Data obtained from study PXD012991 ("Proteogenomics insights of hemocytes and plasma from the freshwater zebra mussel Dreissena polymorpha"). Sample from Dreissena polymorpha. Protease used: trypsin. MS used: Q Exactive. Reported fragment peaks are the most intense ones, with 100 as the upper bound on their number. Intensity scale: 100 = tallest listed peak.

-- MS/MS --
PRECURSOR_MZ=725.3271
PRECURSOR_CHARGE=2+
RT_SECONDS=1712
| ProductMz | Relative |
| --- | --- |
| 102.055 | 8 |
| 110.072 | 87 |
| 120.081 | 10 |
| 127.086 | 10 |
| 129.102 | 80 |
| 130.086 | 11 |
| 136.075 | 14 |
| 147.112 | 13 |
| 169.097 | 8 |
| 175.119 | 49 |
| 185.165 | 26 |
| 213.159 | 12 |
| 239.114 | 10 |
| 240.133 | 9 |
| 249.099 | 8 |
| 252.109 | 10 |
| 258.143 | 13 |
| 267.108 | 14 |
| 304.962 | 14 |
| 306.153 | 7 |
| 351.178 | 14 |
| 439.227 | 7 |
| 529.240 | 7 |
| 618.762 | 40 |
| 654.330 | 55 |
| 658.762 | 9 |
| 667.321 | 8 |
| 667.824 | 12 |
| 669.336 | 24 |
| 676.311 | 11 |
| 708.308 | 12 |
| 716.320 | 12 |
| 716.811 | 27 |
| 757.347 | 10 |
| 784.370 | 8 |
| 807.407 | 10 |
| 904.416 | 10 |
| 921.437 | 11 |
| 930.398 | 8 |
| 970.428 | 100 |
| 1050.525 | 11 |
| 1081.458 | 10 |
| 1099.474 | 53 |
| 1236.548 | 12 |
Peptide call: VNHEGEDMVTYR
Chance of being right: 99%
Mods: none | Error: +2.9 ppm | Intensity explained: 57% | Backbone bonds with an ion: 7 of 11 | Source protein: Ion transport domain-containing protein (DPMN_086647, A0A9D4KRK1) | Organism: Dreissena polymorpha | Observed mass: 1448.640 Da
Peaks accounted for:
E immonium: 102.055
H immonium: 110.072
Y immonium: 136.075
y1+: 175.119
internal HE-CO: 239.114
internal HE-H2O: 249.099
internal NH: 252.109
internal HE: 267.108
b3+: 351.178
y3+: 439.227
y10++: 618.762
y5+: 669.336
precursor-H2O++: 716.320
precursor-NH3++: 716.811
y6+: 784.370
y8+: 970.428
y9-H2O+: 1081.458
y9+: 1099.474
y10+: 1236.548